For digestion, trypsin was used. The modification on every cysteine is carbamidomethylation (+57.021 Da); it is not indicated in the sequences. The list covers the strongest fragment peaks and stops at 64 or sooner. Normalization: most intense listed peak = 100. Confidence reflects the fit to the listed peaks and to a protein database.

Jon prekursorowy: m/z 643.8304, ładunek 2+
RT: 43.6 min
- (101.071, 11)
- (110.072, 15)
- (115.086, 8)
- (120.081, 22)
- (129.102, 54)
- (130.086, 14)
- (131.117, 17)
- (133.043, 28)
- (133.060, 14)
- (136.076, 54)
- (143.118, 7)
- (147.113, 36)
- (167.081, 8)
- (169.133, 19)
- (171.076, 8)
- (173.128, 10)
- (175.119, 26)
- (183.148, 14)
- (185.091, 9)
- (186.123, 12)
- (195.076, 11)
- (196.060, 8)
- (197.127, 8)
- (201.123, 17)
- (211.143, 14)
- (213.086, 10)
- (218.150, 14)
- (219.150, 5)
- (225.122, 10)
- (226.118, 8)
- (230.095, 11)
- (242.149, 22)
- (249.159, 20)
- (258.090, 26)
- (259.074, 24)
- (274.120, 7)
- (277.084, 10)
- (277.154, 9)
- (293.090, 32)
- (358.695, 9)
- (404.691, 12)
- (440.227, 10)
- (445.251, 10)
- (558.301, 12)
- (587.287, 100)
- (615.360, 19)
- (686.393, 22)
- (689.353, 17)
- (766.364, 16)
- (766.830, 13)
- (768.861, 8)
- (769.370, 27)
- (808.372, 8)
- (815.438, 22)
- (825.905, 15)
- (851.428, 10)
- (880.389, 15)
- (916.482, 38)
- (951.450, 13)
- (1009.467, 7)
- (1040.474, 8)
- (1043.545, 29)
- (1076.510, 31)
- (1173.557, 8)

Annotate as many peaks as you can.
101.071 -> Imm-Q, 133.043 -> Imm-C(cam), 175.119 -> y1, 183.148 -> a2, 211.143 -> b2, 242.149 -> int. AGI, 445.251 -> y4, 587.287 -> y11^2+, 615.360 -> y6, 686.393 -> y7, 815.438 -> y8, 916.482 -> y9, 1076.510 -> y10, 1173.557 -> y11

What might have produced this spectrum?
- IPCTEAGIQAAR	99%